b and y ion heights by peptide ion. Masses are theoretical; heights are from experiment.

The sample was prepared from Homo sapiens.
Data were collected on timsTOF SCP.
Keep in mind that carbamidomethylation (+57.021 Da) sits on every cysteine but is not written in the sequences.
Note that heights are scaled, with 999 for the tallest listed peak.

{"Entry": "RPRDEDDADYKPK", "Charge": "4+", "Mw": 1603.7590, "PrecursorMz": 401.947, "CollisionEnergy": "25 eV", "peaks": [[244.166, 601, "y2"], [263.148, 643, "b4(2+)"], [325.679, 546, "y5(2+)"], [327.670, 550, "b5(2+)"], [372.261, 661, "y3"], [385.183, 597, "b6(2+)"], [442.696, 999, "b7(2+)"], [478.215, 365, "b8(2+)"], [535.324, 865, "y4"], [535.729, 541, "b9(2+)"], [617.260, 587, "b10(2+)"], [650.351, 365, "y5"], [681.308, 564, "b11(2+)"]]}

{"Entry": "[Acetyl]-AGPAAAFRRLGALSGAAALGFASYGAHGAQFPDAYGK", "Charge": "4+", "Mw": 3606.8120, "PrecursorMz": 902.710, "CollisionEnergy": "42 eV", "peaks": [[367.198, 490, "y3"], [438.235, 999, "y4"], [595.783, 314, "y11(2+)"], [650.314, 899, "y6"], [797.383, 251, "y7"], [826.455, 704, "b18(2+)"], [893.913, 534, "y17(2+)"], [911.508, 905, "b20(2+)"], [978.966, 515, "y19(2+)"], [996.479, 559, "y9"], [1053.500, 258, "y10"]]}

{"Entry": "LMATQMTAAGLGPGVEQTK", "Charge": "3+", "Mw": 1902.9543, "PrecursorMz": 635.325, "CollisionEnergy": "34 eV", "peaks": [[245.132, 649, "b2"], [248.160, 500, "y2"], [408.217, 792, "y8(2+)"], [545.275, 464, "b5"], [661.352, 549, "y6"], [676.316, 606, "b6"], [758.404, 193, "y7"], [777.363, 685, "b7"], [815.426, 999, "y8"], [928.510, 364, "y9"], [1056.568, 999, "y11"]]}

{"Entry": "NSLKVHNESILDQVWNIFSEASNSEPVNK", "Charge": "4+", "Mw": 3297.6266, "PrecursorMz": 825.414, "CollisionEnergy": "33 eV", "peaks": [[261.156, 592, "y2"], [457.277, 485, "y4"], [461.741, 999, "b8(2+)"], [473.235, 963, "y9(2+)"], [505.257, 657, "b9(2+)"], [561.799, 963, "b10(2+)"], [581.273, 985, "y11(2+)"], [618.341, 863, "b11(2+)"], [673.352, 414, "y6"], [711.349, 521, "y13(2+)"], [787.394, 228, "y7"], [789.418, 635, "b14(2+)"], [945.464, 442, "y9"], [1069.555, 614, "b18(2+)"], [1074.506, 328, "y10"], [1161.538, 385, "y11"]]}

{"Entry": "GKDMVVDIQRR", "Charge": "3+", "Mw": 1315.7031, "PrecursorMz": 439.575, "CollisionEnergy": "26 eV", "peaks": [[286.685, 301, "y4(2+)"], [301.151, 276, "b3"], [344.198, 290, "y5(2+)"], [432.191, 144, "b4"], [443.267, 173, "y7(2+)"], [459.279, 188, "y3"], [508.787, 301, "y8(2+)"], [566.301, 999, "y9(2+)"], [572.363, 192, "y4"], [630.348, 104, "y10(2+)"], [687.390, 232, "y5"]]}

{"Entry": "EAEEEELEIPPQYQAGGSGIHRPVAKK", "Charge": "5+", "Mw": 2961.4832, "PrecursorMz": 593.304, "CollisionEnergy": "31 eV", "peaks": [[330.130, 897, "b3"], [346.245, 870, "y3"], [474.809, 953, "y8(2+)"], [575.346, 953, "y11(2+)"], [588.215, 990, "b5"], [603.857, 999, "y12(2+)"], [639.375, 962, "y13(2+)"], [698.467, 805, "y6"], [717.257, 296, "b6"], [830.341, 712, "b7"], [959.384, 684, "b8"]]}

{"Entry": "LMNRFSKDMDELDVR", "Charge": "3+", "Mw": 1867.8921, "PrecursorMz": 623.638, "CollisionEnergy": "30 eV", "peaks": [[245.132, 748, "b2"], [274.187, 754, "y2"], [389.214, 539, "y3"], [502.298, 337, "y4"], [562.273, 392, "b9(2+)"], [619.786, 257, "b10(2+)"], [631.341, 791, "y5"], [684.308, 650, "b11(2+)"], [746.368, 993, "y6"], [798.363, 999, "b13(2+)"], [1123.539, 613, "b9"]]}

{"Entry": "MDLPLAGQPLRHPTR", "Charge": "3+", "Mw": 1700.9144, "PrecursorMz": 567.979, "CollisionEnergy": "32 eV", "peaks": [[247.075, 367, "b2"], [360.159, 292, "b3"], [373.219, 350, "y3"], [438.762, 156, "y7(2+)"], [510.278, 224, "y4"], [531.302, 326, "y9(2+)"], [566.820, 452, "y10(2+)"], [623.362, 639, "y11(2+)"], [671.889, 999, "y12(2+)"], [728.431, 150, "y13(2+)"], [785.944, 217, "y14(2+)"], [876.516, 31, "y7"], [1329.710, 31, "b12"]]}

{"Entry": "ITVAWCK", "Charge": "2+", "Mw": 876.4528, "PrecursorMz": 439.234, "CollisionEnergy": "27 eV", "peaks": [[307.143, 840, "y2"], [493.223, 908, "y3"], [564.260, 999, "y4"], [663.328, 624, "y5"], [764.376, 647, "y6"]]}